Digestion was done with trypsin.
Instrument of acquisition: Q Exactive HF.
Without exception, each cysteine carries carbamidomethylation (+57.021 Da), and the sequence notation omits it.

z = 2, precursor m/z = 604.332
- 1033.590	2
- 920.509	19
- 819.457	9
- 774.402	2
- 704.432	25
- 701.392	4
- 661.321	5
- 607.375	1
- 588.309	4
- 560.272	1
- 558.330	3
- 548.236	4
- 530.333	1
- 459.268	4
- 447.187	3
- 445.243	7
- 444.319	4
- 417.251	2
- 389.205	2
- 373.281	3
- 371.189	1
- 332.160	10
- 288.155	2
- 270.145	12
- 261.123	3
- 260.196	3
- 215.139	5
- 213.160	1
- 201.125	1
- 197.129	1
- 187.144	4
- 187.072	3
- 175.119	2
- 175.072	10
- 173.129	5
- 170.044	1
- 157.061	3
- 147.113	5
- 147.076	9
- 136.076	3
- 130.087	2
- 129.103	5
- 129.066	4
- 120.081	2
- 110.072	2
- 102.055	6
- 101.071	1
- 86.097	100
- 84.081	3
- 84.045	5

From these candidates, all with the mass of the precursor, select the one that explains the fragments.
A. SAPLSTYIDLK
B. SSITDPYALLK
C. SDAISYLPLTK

Candidate B. Counting the matched b and y ions gives 2 for A, 12 for B and 1 for C.

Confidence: 0.99
Explained peaks: {"86.097": "imm(L/I)", "704.432": "y6", "920.509": "y8", "270.145": "b3-H2O", "332.160": "internal PYA", "175.072": "b2", "819.457": "y7", "147.076": "a2", "445.243": "internal PYAL", "173.129": "internal SI-CO", "147.113": "y1", "129.103": "y1-H2O", "215.139": "internal IT", "187.144": "internal IT-CO", "444.319": "y4", "260.196": "y2", "373.281": "y3", "447.187": "internal DPYA", "157.061": "b2-H2O", "558.330": "internal PYALL", "136.076": "imm(Y)", "84.081": "imm(K-NH3)", "261.123": "internal PY", "1033.590": "y9", "389.205": "b4", "130.087": "y1-NH3", "288.155": "b3", "201.125": "internal SI", "197.129": "internal IT-H2O", "371.189": "b4-H2O", "607.375": "y5"}